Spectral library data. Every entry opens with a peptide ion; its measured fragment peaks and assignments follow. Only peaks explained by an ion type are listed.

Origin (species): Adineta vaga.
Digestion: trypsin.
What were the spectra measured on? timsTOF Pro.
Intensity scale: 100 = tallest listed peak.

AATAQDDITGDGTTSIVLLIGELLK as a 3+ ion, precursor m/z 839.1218
* 297.154   8 <b_4-H2O>
* 315.165   7 <b_4>
* 373.287   7 <y_3>
* 413.243   12 <internal LIGE>
* 425.214   10 <b_5-H2O>
* 443.227   16 <b_5>
* 502.324   37 <y_4>
* 558.244   8 <b_6>
* 559.345   95 <y_5>
* 641.415   5 <y_12-NH3 2+>
* 672.430   98 <y_6>
* 673.281   22 <b_7>
* 768.345   12 <b_8-H2O>
* 785.514   100 <y_7>
* 786.362   44 <b_8>
* 869.400   8 <b_9-H2O>
* 887.416   23 <b_9>
* 898.597   96 <y_8>
* 997.664   69 <y_9>
* 1110.752   13 <y_10>
* 1116.475   6 <b_12>
* 1117.486   6 <b_12 iso1>
* 1197.784   14 <y_11>
* 1217.522   8 <b_13>
* 1387.610   10 <b_15-H2O>
* 1388.601   13 <b_15-NH3>
Confidence: almost certain, 99%

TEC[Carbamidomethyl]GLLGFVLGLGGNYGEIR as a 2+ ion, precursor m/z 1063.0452
* 288.204   7 <y_2>
* 391.130   9 <b_3>
* 444.229   10 <internal C[Carbamidomethyl]GLL>
* 448.150   18 <b_4>
* 474.270   17 <y_4>
* 533.240   27 <a_5>
* 543.224   23 <b_5-H2O>
* 561.237   53 <b_5>
* 637.333   20 <y_5>
* 646.323   21 <a_6>
* 656.307   29 <b_6-H2O>
* 674.321   70 <b_6>
* 703.348   6 <a_7>
* 713.330   15 <b_7-H2O>
* 731.340   29 <b_7>
* 751.371   8 <y_6>
* 808.396   42 <y_7>
* 850.415   16 <a_8>
* 860.400   15 <b_8-H2O>
* 865.419   89 <y_8>
* 878.406   40 <b_8>
* 947.998   16 <y_18 2+>
* 959.466   14 <b_9-H2O>
* 977.477   59 <b_9>
* 1035.523   100 <y_10>
* 1054.033   9 <prec-H2O 2+>
* 1054.535   25 <prec-NH3 2+>
* 1072.553   6 <b_10-H2O>
* 1090.559   34 <b_10>
* 1129.573   4 <b_11-H2O>
* 1147.581   11 <b_11>
* 1148.605   62 <y_11>
* 1247.674   26 <y_12>
* 1260.668   14 <b_12>
* 1451.764   21 <y_14>
* 1452.772   22 <y_14 iso1>
* 1564.857   4 <y_15>
Confidence: almost certain, 99%

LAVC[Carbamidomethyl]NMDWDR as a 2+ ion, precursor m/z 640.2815
* 232.111   6 <internal VC[Carbamidomethyl]-CO>
* 260.107   6 <internal VC[Carbamidomethyl]>
* 476.225   15 <y_3>
* 498.687   14 <y_7 2+>
* 539.711   7 <y_8-NH3 2+>
* 548.224   7 <y_8 2+>
* 548.726   9 <y_8 2+ iso1>
* 591.248   23 <y_4>
* 722.290   34 <y_5>
* 836.334   66 <y_6>
* 979.347   4 <y_7-NH3>
* 996.365   100 <y_7>
* 1078.413   4 <y_8-NH3>
* 1095.434   47 <y_8>
* 1166.475   28 <y_9>
Confidence: almost certain, 99%

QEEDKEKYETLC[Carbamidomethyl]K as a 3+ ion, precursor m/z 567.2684
* 241.083   4 <b_2-NH3>
* 289.132   3 <y_2-H2O>
* 307.144   11 <y_2>
* 420.227   4 <y_3>
* 435.205   3 <b_7-H2O 2+>
* 484.168   7 <b_4-H2O>
* 501.270   3 <internal DKEK>
* 502.213   5 <internal EEDK>
* 516.737   5 <b_8-H2O 2+>
* 517.231   9 <b_8-NH3 2+>
* 521.277   22 <y_4>
* 535.764   3 <y_8 2+>
* 561.265   60 <prec-H2O 3+>
* 561.595   100 <prec-NH3 3+>
* 581.261   3 <b_9-H2O 2+>
* 581.752   10 <b_9-NH3 2+>
* 599.811   12 <y_9 2+>
* 612.265   6 <b_5-H2O>
* 613.246   4 <b_5-NH3>
* 631.785   6 <b_10-H2O 2+>
* 650.319   30 <y_5>
* 657.325   6 <y_10 2+>
* 688.323   7 <b_11-H2O 2+>
* 688.822   7 <b_11-NH3 2+>
* 712.839   6 <y_11-H2O 2+>
* 713.345   7 <y_11-H2O 2+ iso1>
* 721.846   17 <y_11 2+>
* 741.310   4 <b_6-H2O>
* 742.294   15 <b_6-NH3>
* 759.317   6 <b_6>
* 768.336   6 <b_12-H2O 2+>
* 786.368   11 <y_12 2+>
* 795.369   4 <y_6-H2O>
* 813.382   28 <y_6>
* 870.385   6 <b_7-NH3>
* 941.475   7 <y_7>
* 1070.518   3 <y_8>
Confidence: almost certain, 99%

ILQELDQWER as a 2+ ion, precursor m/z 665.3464
* 199.181   2 <a_2>
* 227.175   5 <b_2>
* 242.151   5 <internal LQ>
* 258.108   5 <internal QE>
* 304.162   8 <y_2>
* 353.182   3 <internal LQE-H2O>
* 355.235   15 <b_3>
* 357.175   3 <internal LDQ>
* 371.193   17 <internal LQE>
* 423.711   2 <y_6 2+>
* 456.285   6 <a_4>
* 467.251   4 <b_4-NH3>
* 473.218   6 <y_3-NH3>
* 484.279   19 <b_4>
* 486.220   6 <internal QELD>
* 490.242   29 <y_3>
* 543.255   53 <y_8-H2O 2+>
* 552.261   15 <y_8 2+>
* 569.367   4 <a_5>
* 597.365   2 <b_5>
* 600.293   8 <y_4-H2O>
* 601.279   14 <y_4-NH3>
* 608.804   12 <y_9 2+>
* 618.301   55 <y_4>
* 656.833   3 <prec-NH3 2+>
* 712.390   3 <b_6>
* 715.317   3 <y_5-H2O>
* 716.303   10 <y_5-NH3>
* 733.327   89 <y_5>
* 829.389   4 <y_6-NH3>
* 846.411   74 <y_6>
* 957.445   8 <y_7-H2O>
* 975.455   100 <y_7>
* 1085.503   8 <y_8-H2O>
* 1086.483   27 <y_8-NH3>
* 1103.512   78 <y_8>
* 1216.593   16 <y_9>
Confidence: almost certain, 99%